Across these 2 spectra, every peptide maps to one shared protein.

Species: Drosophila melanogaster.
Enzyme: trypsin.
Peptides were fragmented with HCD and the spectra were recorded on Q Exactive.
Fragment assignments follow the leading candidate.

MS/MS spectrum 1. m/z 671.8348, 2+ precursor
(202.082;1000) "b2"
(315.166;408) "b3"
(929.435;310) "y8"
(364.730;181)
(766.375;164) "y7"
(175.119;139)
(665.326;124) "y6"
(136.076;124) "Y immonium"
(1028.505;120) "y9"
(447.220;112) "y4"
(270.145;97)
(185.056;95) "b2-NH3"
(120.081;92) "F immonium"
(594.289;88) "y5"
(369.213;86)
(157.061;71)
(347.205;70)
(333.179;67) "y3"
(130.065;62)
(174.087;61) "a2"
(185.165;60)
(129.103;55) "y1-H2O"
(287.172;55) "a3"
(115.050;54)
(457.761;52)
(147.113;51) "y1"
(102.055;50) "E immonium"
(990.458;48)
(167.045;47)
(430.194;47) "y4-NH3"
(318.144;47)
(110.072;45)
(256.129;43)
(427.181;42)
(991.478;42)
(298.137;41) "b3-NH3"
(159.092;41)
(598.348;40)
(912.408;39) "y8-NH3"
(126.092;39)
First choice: SNLVYTAFNGEK (prob. 0.99)

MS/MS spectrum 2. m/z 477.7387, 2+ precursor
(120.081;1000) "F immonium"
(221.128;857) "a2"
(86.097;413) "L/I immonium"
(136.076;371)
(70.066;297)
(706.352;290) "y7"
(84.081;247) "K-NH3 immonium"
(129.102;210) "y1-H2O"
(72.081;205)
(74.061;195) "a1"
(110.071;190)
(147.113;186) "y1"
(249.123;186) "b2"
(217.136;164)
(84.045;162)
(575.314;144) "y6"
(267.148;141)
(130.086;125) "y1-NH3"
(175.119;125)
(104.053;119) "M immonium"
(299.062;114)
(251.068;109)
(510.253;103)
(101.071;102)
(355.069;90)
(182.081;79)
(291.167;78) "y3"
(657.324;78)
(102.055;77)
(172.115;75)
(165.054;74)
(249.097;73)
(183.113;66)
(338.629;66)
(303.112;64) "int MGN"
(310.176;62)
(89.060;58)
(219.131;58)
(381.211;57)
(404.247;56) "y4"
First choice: TFMGNLGSK (prob. 0.99)

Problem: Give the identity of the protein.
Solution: Apolipophorins (apolpp, Q9V496).